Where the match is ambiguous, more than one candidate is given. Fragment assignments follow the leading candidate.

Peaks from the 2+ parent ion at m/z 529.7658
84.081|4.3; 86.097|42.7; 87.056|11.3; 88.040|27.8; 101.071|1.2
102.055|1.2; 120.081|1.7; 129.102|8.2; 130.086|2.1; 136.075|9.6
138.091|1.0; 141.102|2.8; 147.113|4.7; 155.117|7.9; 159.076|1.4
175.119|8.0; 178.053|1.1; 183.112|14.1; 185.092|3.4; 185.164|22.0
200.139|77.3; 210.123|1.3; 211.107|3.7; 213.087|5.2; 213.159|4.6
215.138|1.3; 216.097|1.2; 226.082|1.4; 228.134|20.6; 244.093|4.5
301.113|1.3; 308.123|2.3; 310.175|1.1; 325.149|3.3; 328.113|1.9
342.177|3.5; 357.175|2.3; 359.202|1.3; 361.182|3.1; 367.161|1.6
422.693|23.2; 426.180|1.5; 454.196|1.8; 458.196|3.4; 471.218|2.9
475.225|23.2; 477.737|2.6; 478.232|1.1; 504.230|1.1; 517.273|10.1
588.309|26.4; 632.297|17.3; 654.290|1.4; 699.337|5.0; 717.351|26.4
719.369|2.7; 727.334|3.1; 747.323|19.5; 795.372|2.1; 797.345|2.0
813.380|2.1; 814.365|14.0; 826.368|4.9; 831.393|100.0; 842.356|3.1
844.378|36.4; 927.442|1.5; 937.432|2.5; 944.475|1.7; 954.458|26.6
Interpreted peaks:
y1 +R: 175.119
y2 +E(cam): 361.182
y3 +N: 475.225
y4 +I: 588.309
y5 +E: 717.351
y6 +N: 831.393
y7 +L: 944.475
b2 +NL: 228.134
b3 +N: 342.177
b4 +E: 471.218
y3-NH3: 458.196
y5-H2O: 699.337
y6-H2O: 813.380
y6-NH3: 814.365
y7-NH3: 927.442
b2-H2O: 210.123
b2-NH3: 211.107
b3-NH3: 325.149
b4-NH3: 454.196
a1: 87.056
a2: 200.139
internal NE-CO: 216.097
internal NE-H2O: 226.082
internal NE: 244.093
internal NE(cam): 301.113
internal LNE: 357.175
immonium L/I: 86.097
immonium E: 102.055
Best match: NLNEINE(cam)R, 0.90
PTMs: carbamidomethylation on E7
Calculated mass: 1057.5152 Da
Error: +1.7 ppm
Explained intensity: 57%
Backbone bonds with an ion: 7 of 7
Source protein: Carboxyl-terminal processing protease (SAMN05444388_101511, A0A1M5GQG6)
Taxon: Flavobacterium johnsoniae
Observed mass: 1057.517 Da
Order taken from the database: none

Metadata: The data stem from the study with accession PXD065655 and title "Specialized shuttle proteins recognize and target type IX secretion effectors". The sample was taken from Flavobacterium johnsoniae. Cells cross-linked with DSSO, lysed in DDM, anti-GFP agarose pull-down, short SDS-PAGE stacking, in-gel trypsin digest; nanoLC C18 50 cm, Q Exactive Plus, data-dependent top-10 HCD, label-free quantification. The sample: strain: CJ1827 (streptomycin-resistant derivative of ATCC 17061); material: cell lysate; medium: Casitone Yeast Extract (CYE); extract: anti-GFP co-immunoprecipitation after DSSO cross-linking. Proteins were proteolysed with trypsin. The experiment used Q Exactive Plus as its mass spectrometer. Peaks come from MaxQuant's processed lists, in which most multiply charged fragments are given as 1+.